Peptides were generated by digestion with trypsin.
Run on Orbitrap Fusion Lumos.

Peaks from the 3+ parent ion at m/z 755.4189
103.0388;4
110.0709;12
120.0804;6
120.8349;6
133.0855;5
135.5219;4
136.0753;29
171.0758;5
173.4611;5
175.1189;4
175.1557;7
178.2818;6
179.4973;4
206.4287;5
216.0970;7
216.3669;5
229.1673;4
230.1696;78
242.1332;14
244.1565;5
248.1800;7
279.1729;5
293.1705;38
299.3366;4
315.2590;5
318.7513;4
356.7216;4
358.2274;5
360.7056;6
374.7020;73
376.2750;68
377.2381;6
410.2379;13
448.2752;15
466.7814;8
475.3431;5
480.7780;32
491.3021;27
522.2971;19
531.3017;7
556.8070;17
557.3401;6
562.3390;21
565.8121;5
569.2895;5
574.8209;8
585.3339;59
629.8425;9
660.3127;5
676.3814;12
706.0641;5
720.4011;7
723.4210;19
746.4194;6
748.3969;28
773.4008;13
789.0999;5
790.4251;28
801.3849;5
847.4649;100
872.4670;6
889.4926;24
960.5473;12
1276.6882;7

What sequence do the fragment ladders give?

The precursor ion at m/z 755.4189 carries charge 3+, so its neutral mass is 2263.235 Da.

y ladder as read from the C-terminus, with water plus a proton (19.018) as the base:
y1 376.2750: +357.2572 = K(+229.16)
y2 491.3021: +115.0271 = D
y3 562.3390: +71.0369 = A
y4 676.3814: +114.0424 = N
y5 790.4251: +114.0437 = N
y6 889.4926: +99.0675 = V
What remains between the final y ion and the whole peptide (MH+)? 1374.75 = an unassigned stretch

b series (read from the N-terminus; start 1.007, a proton):
b1 377.2381: +376.2308 = F with the terminal +229.16
b2 448.2752: +71.0371 = A
b3 585.3339: +137.0587 = H
b4 748.3969: +163.0630 = Y
b5 847.4649: +99.0680 = V
b6 960.5473: +113.0824 = L/I
b? 1276.6882: +316.1409 = maybe C(+57.02) + R; order not shown

b 1276.6882 plus y 889.4926 differs from the neutral mass plus two protons by 99.07 = V

That gives [TMT6plex]-FAHYVL[316.1409 Da]VVNNADK[TMT6plex]; these steps do not settle the rest. Leu and Ile weigh the same, so both are written L.

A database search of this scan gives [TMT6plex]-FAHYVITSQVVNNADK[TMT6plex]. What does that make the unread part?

Gap 316.1409 -> TSQ (316.138)
Peptide mass: 2263.237 Da (calculated).

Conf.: 99%
Annotated peaks:
110.0709  imm. H
120.0804  imm. F
136.0753  imm. Y
216.0970  SQ internal
230.1696  tag ion
293.1705  b3++
374.7020  b4++
376.2750  y1
377.2381  b1
448.2752  b2
480.7780  b6++
491.3021  y2
522.2971  b7-H2O++
531.3017  b7++
557.3401  a3
562.3390  y3
565.8121  b8-H2O++
574.8209  b8++
585.3339  b3
629.8425  b9-H2O++
676.3814  y4
720.4011  a4
748.3969  b4
773.4008  y5-NH3
790.4251  y5
847.4649  b5
872.4670  y6-NH3
889.4926  y6
960.5473  b6
1276.6882  b9